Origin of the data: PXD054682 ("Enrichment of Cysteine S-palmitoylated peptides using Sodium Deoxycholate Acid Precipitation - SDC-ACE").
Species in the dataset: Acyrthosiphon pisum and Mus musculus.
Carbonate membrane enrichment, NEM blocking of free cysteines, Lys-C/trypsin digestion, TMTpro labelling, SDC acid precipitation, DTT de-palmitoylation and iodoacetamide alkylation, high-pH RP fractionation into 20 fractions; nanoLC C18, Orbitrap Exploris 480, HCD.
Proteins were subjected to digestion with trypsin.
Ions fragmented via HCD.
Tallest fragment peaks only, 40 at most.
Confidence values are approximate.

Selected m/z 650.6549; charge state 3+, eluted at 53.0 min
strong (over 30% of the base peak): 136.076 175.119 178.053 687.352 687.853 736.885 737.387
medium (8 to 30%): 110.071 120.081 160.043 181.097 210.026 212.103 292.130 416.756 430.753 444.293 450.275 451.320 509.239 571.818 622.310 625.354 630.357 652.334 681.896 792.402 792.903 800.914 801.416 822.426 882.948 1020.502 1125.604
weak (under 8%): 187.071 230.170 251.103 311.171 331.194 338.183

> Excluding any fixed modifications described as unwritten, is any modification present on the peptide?
Yes, report carbamidomethylation on C7.

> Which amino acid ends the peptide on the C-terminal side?
Arginine (R).

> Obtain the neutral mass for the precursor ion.
Taking the proton mass 1.00728 off the m/z and then multiplying by 3 gives 1948.943 Da.

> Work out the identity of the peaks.
175.12 -> y1 +R; 444.29 -> y4 +GVI; 630.36 -> y6 +GE; 450.28 -> y8++ +LR; 571.82 -> y11++ +GGE; 687.35 -> y13++ +AC(+57.02); 736.89 -> y14++ +V; 800.91 -> y15++ +Q; 187.07 -> b2 +AD; 1125.60 -> y11-NH3; 792.40 -> y15-NH3++; 136.08 -> immonium Y; 687.85 -> y13++ 13C; 737.39 -> y14++ 13C; 792.90 -> y15-NH3++ 13C; 801.42 -> y15++ 13C

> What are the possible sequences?
ADYQVAC(+57.02)GGELRGEGVIR
Confidence: secure, 99%

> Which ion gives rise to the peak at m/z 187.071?
You are looking at b2 at m/z 187.071, which corresponds to the first 2 residues (AD), charge 1+.

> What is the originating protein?
Cubilin (Cubn, Q9JLB4, Mus musculus), residues 811 to 828.